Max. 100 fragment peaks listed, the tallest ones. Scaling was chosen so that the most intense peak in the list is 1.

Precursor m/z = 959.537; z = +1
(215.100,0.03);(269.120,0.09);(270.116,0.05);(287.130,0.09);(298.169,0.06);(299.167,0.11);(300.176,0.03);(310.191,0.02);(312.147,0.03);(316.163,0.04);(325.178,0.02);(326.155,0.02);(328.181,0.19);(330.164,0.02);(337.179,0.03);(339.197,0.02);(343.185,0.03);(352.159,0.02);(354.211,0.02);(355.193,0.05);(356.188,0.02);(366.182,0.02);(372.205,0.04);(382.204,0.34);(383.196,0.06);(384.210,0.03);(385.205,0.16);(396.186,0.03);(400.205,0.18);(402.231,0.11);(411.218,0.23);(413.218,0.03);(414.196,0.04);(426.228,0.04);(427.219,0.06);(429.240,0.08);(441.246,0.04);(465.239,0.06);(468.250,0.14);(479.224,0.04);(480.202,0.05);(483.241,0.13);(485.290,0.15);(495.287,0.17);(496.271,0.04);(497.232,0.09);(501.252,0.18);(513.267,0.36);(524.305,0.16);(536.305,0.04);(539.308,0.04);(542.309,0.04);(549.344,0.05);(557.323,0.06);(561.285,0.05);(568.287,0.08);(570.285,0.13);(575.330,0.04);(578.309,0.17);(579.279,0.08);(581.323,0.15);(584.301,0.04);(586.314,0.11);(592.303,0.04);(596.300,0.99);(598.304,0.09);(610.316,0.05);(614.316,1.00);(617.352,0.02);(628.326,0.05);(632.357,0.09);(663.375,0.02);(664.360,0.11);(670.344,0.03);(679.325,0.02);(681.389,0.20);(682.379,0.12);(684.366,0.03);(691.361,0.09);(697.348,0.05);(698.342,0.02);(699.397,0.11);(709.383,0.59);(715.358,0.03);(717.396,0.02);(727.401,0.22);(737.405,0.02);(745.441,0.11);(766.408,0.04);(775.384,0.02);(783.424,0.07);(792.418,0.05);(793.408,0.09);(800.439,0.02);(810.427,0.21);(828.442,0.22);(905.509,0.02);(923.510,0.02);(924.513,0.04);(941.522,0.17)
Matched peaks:
215.100,b2
269.120,GQT-H2O internal
287.130,GQT internal
299.167,IGQ internal
300.176,IGQ internal isotope
328.181,b3
385.205,b4
513.267,b5
557.323,y5-H2O
575.330,y5
586.314,a6
596.300,b6-H2O
614.316,b6
632.357,y6
699.397,a7
709.383,b7-H2O
727.401,b7
745.441,y7
800.439,a8
810.427,b8-H2O
828.442,b8
941.522,precursor-H2O
Proposed peptide: DVIGQTITI 99%
Matched intensity: 49%
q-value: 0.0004
Protein match: Pre-mRNA 3'-end-processing factor FIP1 (FIP1L1, Q6UN15)
Position in protein: 315-323
Order not shown by the fragments: D1-V2

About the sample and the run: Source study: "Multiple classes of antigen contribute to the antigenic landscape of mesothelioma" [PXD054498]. This one is from Homo sapiens. Sample conditions: material: pleural effusion cells; clinical group: epithelioid malignant pleural mesothelioma; extract: HLA class I peptides (W6/32 immunoprecipitation). Measurement was carried out with no protease digestion. Instrument for these spectra: Bruker Daltonics timsTOF series.